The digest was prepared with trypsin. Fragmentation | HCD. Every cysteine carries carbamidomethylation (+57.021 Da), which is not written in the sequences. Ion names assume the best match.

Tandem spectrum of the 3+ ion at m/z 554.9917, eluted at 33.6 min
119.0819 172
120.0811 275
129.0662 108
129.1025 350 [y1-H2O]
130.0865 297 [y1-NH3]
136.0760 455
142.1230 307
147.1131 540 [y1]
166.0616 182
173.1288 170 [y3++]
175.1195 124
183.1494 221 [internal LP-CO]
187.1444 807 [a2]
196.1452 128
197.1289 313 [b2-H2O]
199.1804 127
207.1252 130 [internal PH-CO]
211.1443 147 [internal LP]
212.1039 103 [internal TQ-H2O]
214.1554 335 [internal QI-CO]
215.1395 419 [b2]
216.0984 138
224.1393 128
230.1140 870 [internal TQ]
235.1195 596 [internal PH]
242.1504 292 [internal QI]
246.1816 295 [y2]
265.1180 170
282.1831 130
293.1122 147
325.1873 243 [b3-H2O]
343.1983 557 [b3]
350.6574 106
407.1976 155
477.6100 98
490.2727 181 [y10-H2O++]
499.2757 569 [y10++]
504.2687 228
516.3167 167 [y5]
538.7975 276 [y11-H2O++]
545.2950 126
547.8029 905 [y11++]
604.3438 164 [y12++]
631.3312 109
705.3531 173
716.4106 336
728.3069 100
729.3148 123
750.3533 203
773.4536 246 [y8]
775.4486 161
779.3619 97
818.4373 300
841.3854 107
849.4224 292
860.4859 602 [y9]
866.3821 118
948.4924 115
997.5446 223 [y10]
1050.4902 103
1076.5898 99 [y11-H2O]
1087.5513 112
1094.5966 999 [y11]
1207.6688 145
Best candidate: ITQILPHSGTVGNVVK
ID confidence: 0.99
Other candidates: -
Modified residues: none
Formula: C74H127N21O22
Mass error: +4.1 ppm
Bond coverage: 11 of 15
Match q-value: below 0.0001